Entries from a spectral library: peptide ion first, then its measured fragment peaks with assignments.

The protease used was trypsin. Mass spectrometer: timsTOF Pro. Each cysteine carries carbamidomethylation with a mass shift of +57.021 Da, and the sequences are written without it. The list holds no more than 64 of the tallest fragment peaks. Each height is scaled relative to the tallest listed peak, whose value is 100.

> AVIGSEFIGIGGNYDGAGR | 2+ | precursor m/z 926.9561
272.084 = 8%
277.108 = 12%
284.190 = 10% b3
300.117 = 11%
304.129 = 10%
385.168 = 8%
415.233 = 10%
421.163 = 14%
506.259 = 12%
511.281 = 9%
539.280 = 10% b6-H2O
540.269 = 9%
557.291 = 39% b6
584.290 = 8%
589.301 = 9%
658.344 = 10%
672.387 = 9%
686.340 = 25% b7-H2O
686.449 = 9%
687.350 = 25%
704.354 = 48% b7
709.366 = 10%
720.287 = 11%
746.394 = 10%
752.319 = 18% y7
774.422 = 9%
777.848 = 9%
785.363 = 8% y16++
790.369 = 9%
790.444 = 9%
795.372 = 10%
799.426 = 13% b8-H2O
806.337 = 8%
809.330 = 14%
809.356 = 24% y8
817.437 = 49% b8
841.898 = 27% y17++
842.384 = 18%
848.432 = 8%
849.335 = 8% y9-NH3
849.487 = 8%
866.375 = 68% y9
868.361 = 22%
871.616 = 8%
874.462 = 29% b9
875.449 = 10%
875.477 = 9%
876.471 = 12%
904.870 = 8%
908.438 = 8%
914.342 = 8%
917.978 = 8%
918.940 = 11%
929.843 = 8%
987.544 = 27% b10
1036.472 = 100% y11
1046.544 = 8%
1149.553 = 10% y12
1151.563 = 10%
1296.618 = 12% y13
1335.570 = 9%
1360.673 = 10% b14-H2O
1398.687 = 8%
1570.724 = 8%
Match confidence: 0.99